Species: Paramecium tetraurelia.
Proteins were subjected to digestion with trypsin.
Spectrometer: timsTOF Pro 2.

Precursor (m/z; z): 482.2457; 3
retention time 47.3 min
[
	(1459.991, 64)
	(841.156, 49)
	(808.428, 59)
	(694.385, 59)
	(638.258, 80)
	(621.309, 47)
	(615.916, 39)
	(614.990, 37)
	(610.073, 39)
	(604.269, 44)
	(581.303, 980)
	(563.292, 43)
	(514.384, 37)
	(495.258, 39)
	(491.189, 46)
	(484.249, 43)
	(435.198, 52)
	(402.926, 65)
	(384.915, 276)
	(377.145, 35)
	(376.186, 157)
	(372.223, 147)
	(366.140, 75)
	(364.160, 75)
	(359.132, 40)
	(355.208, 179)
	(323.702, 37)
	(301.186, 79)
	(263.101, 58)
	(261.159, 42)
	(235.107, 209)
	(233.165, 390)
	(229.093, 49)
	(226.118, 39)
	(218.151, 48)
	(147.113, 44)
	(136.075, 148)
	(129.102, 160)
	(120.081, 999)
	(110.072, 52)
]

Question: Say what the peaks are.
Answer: 147.11: y1, 218.15: y2, 355.21: y3, 484.25: y4, 581.30: y5, 694.39: y6, 808.43: y7, 261.16: b2, 376.19: b3, 129.10: y1-H2O, 563.29: y5-H2O, 233.17: a2, 229.09: int(NN), 235.11: int(DF-CO), 263.10: int(DF), 364.16: int(PEH), 377.15: int(DFN), 435.20: int(PEHA), 491.19: int(DFNN), 110.07: immonium H, 120.08: immonium F

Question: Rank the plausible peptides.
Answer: FIDFNNLPEHAK
Estimated probability: 99%
Runners-up: none found